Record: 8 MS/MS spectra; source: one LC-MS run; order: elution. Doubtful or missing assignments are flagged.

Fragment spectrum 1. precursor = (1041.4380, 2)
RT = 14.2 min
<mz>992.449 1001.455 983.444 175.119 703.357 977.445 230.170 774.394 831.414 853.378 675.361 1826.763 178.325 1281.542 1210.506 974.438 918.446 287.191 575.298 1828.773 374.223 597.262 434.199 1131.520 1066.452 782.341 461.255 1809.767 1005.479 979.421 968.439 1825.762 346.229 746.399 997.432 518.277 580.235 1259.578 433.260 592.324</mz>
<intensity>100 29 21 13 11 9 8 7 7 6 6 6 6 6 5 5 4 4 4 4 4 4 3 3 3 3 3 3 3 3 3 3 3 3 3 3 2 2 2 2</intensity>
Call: (tmt)-GSSGGQAGSSGS(ph)AGQYGSDR (likely, 75%); else (tmt)-GSSGGQAGSS(ph)GSAGQYGSDR (unlikely, 20%)
Too few site-determining ions to place the modification firmly.
Peak labels (top candidate):
  992.45 p-H3PO4++
  175.12 y1
  703.36 b6
  230.17 whole tag
  774.39 b7
  831.41 b8
  853.38 y8
  675.36 a6
  1281.54 y14-H3PO4
  1210.51 y13-H3PO4
  918.45 b9
  287.19 b1
  575.30 b5
  374.22 b2
  597.26 y5
  434.20 y4
  1131.52 b12-H3PO4
  1066.45 y11-H3PO4
  782.34 y7
  461.26 b3
  1809.77 b19-H3PO4
  1005.48 b10
  979.42 y10-H3PO4
  346.23 a2
  746.40 a7
  518.28 b4
  580.24 y5-NH3
  1259.58 b14-H3PO4
  433.26 a3

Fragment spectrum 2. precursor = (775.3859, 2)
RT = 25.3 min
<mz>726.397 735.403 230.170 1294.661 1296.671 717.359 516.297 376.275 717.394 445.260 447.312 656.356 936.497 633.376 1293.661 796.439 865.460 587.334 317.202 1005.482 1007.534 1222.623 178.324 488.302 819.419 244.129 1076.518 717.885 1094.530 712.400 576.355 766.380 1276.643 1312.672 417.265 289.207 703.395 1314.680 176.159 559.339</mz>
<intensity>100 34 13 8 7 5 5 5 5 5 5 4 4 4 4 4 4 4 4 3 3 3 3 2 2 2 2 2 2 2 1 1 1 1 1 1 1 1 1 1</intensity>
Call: (tmt)-SQAAS(ph)YGEAK(tmt) (confident, 99%)
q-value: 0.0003
Peak labels:
  726.40 p-H3PO4++
  230.17 whole tag
  516.30 b3
  376.28 y1
  445.26 b2
  447.31 y2
  656.36 b5-H3PO4
  936.50 y7-H3PO4
  633.38 y4
  796.44 y5
  865.46 y6-H3PO4
  587.33 b4
  317.20 b1
  1005.48 b8-H3PO4
  1007.53 y8-H3PO4
  488.30 a3
  819.42 b6-H3PO4
  1076.52 b9-H3PO4
  576.36 y3
  766.38 p-H2O++
  417.27 a2
  289.21 a1
  559.34 a4

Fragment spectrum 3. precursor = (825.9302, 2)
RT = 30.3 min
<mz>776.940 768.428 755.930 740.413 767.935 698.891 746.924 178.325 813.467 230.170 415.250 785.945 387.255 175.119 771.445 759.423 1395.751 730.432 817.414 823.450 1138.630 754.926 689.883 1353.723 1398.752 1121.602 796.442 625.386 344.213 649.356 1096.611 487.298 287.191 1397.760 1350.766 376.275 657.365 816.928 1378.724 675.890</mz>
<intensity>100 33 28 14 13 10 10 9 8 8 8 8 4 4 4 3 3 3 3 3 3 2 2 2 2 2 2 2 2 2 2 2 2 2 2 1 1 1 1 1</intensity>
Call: (tmt)-GGAPLDT(ph)SRVNVR (probable, 85%); else (tmt)-GGAPLDTS(ph)RVNVR (unlikely, 10%)
Too few site-determining ions to place the modification firmly.
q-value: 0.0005
Peak labels (top candidate):
  776.94 p-H3PO4++
  740.41 b6
  813.47 y7-H3PO4
  230.17 whole tag
  415.25 b3
  387.26 a3
  175.12 y1
  730.43 y6
  817.41 p-NH3++
  823.45 b7-H3PO4
  1138.63 y10-H3PO4
  689.88 b12-H3PO4++
  625.39 b5
  344.21 b2
  487.30 y4
  287.19 b1
  816.93 p-H2O++

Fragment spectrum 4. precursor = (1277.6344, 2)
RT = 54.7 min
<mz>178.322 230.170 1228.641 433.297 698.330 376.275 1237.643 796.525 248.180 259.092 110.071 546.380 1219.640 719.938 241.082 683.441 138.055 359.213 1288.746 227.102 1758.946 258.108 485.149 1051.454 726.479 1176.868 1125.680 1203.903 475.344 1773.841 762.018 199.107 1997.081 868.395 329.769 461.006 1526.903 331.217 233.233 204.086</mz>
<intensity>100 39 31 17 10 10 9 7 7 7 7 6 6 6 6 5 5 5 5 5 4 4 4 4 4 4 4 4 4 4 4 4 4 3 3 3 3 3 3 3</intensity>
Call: (tmt)-ESHDS(ph)TSNVYTVELHIGK(tmt) (possible, 40%); else (tmt)-ESHDSTS(ph)NVYTVELHIGK(tmt) (unlikely, 35%); else (tmt)-ESHDST(ph)SNVYTVELHIGK(tmt) (unlikely, 20%)
Too few site-determining ions to place the modification firmly.
Peak labels (top candidate):
  230.17 whole tag
  1228.64 p-H3PO4++
  433.30 y2
  698.33 b4
  376.28 y1
  796.53 y5
  110.07 Imm-H
  546.38 y3
  683.44 y4
  359.21 b1
  1288.75 y9
  1758.95 y14-H3PO4
  1125.68 y8
  1773.84 b14-H3PO4
  868.40 b6-H3PO4
  331.22 a1

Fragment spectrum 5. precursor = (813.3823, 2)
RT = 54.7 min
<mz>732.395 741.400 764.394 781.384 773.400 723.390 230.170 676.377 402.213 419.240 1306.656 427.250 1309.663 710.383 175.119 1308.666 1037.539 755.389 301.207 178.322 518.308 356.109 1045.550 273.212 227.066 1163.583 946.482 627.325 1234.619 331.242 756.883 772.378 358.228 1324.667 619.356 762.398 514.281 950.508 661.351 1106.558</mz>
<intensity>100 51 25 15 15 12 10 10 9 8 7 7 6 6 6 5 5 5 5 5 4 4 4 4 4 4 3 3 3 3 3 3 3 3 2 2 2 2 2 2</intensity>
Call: (tmt)-AGS(ph)SFTM(ox)TVPFR (probable, 90%); else (tmt)-AGSS(ph)FTM(ox)TVPFR (unlikely, 10%)
Too few site-determining ions to place the modification firmly.
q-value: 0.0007
Peak labels (top candidate):
  764.39 p-H3PO4++
  781.38 p-CH4SO++
  230.17 whole tag
  402.21 y3-NH3
  419.24 y3
  427.25 b3-H3PO4
  175.12 y1
  1037.54 y9-CH4SO
  301.21 b1
  518.31 y4
  273.21 a1
  358.23 b2
  619.36 y5
  762.40 b6-H3PO4
  514.28 b4-H3PO4
  950.51 y8-CH4SO
  661.35 b5-H3PO4

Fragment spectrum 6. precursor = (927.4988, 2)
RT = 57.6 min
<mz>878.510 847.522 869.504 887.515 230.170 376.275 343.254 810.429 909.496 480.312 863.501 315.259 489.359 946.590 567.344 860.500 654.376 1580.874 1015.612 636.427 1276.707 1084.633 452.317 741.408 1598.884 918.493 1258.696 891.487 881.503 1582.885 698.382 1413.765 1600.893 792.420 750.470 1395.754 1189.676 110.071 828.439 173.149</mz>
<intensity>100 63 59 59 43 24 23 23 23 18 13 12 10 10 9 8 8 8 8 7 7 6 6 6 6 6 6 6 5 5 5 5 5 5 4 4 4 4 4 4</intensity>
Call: (tmt)-LHSSSS(ph)VPNFLK(tmt) (confident, 99%)
Peak labels:
  878.51 p-H3PO4++
  847.52 y5
  230.17 whole tag
  376.28 y1
  343.25 b1
  810.43 b6-H3PO4
  909.50 b7-H3PO4
  480.31 b2
  315.26 a1
  489.36 y2
  946.59 y6
  567.34 b3
  654.38 b4
  1015.61 y7-H3PO4
  636.43 y3
  1276.71 y10-H3PO4
  452.32 a2
  741.41 b5
  918.49 p-H2O++
  1413.77 y11-H3PO4
  750.47 y4
  1189.68 y9-H3PO4
  110.07 Imm-H

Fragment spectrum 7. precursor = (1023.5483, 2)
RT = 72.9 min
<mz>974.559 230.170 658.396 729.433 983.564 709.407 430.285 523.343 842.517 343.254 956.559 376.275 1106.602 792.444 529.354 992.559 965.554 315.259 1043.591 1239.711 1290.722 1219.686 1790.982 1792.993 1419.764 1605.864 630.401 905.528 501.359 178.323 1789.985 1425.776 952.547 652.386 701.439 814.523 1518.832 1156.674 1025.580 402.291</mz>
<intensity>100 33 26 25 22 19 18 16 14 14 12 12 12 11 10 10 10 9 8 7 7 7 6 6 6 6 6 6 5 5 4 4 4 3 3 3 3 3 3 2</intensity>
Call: (tmt)-LSVEALNSLT(ph)GEFK(tmt) (confident, 99%)
Peak labels:
  974.56 p-H3PO4++
  230.17 whole tag
  658.40 b4
  729.43 b5
  709.41 y4
  430.29 b2
  523.34 y2
  842.52 b6
  343.25 b1
  956.56 b7
  376.28 y1
  1106.60 y8-H3PO4
  792.44 y5-H3PO4
  529.35 b3
  992.56 y7-H3PO4
  315.26 a1
  1043.59 b8
  1239.71 b10-H3PO4
  1290.72 y10-H3PO4
  1219.69 y9-H3PO4
  1419.76 y11-H3PO4
  1605.86 y13-H3PO4
  630.40 a4
  905.53 y6-H3PO4
  501.36 a3
  1425.78 b12-H3PO4
  652.39 y3
  701.44 a5
  814.52 a6
  1518.83 y12-H3PO4
  1156.67 b9
  1025.58 b8-H2O
  402.29 a2

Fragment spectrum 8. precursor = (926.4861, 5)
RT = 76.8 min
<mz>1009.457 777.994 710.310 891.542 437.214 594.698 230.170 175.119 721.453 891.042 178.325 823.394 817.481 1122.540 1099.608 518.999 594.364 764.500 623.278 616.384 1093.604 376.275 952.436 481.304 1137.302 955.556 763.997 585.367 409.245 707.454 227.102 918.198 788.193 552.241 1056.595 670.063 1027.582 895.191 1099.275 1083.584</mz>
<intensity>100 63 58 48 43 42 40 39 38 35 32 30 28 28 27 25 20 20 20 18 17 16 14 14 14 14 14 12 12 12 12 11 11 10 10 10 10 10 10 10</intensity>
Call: (tmt)-DK(tmt)DGK(tmt)PLLPEPEETSK(tmt)SLSES(ph)ELIGELSADFDR (unlikely, 25%); else (tmt)-DK(tmt)DGK(tmt)PLLPEPEETSK(tmt)SLS(ph)ESELIGELSADFDR (unlikely, 20%); else (tmt)-DK(tmt)DGK(tmt)PLLPEPEETSK(tmt)S(ph)LSESELIGELSADFDR (unlikely, 20%); else (tmt)-DK(tmt)DGK(tmt)PLLPEPEETS(ph)K(tmt)SLSESELIGELSADFDR (unlikely, 15%)
Too few site-determining ions to place the modification firmly.
Peak labels (top candidate):
  1009.46 y9
  777.99 b8++
  710.31 y6
  891.54 b10++ iso1
  437.21 y3
  594.70 b10+++ iso1
  230.17 whole tag
  175.12 y1
  721.45 b7++
  891.04 b10++
  823.39 y7
  817.48 b3
  1122.54 y10
  519.00 b8+++
  594.36 b10+++
  623.28 y5
  616.38 b5++
  952.44 y8
  481.30 b7+++
  409.25 b3++
  227.10 int(PE)
  552.24 y4

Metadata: The sample was taken from Mus musculus. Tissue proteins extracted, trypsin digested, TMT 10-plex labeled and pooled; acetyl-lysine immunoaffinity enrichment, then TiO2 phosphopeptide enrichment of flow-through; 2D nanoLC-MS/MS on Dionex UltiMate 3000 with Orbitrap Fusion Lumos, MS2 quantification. Experimental condition: strain: C57BL/6J; material: quadriceps muscle; extract: TiO2 phosphopeptide enrichment (acetyl-lysine flow-through); sex: female; mixed groups: young, aged, aged + Corylin, pooled reference. The peptides come from proteins digested with trypsin. MS/MS acquired on Orbitrap Fusion Lumos.